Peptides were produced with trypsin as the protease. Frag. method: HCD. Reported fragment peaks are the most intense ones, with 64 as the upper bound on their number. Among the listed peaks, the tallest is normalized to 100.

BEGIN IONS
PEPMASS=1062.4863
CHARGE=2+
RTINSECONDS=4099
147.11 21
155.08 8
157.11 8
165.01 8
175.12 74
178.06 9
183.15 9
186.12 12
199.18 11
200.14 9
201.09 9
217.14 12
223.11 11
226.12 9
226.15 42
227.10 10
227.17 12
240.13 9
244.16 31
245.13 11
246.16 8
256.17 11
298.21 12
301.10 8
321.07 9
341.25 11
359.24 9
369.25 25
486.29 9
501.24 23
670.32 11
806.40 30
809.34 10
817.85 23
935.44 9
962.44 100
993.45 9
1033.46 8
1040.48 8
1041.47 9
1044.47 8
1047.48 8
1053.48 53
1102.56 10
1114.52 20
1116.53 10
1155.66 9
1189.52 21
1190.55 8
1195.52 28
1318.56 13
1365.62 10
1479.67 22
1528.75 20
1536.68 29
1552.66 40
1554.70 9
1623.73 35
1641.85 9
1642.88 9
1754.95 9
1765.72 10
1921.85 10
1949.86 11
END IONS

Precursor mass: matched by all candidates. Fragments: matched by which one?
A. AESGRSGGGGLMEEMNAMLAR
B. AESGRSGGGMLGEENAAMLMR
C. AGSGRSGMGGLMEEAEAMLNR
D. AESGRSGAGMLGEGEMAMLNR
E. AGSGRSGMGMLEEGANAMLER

It is A, AESGRSGGGGLMEEMNAMLAR. The matched b and y ions number 18 for A, 13 for B, 2 for C, 8 for D and 2 for E.

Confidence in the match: 99%
Ion assignments: 175.12 y1; 246.16 y2; 359.24 y3; 806.40 y7; 935.44 y8; 1195.52 y10; 1365.62 y12; 1479.67 y14; 1536.68 y15; 1623.73 y16; 962.44 y19 2+; 201.09 b2; 501.24 b5; 1189.52 b13; 1318.56 b14; 817.85 b17 2+; 1765.72 b18; 1949.86 b20; 157.11 y1-H2O; 809.34 b17-NH3 2+; 1921.85 a20; 1053.48 precursor-H2O 2+; 217.14 int(LM-CO); 245.13 int(LM)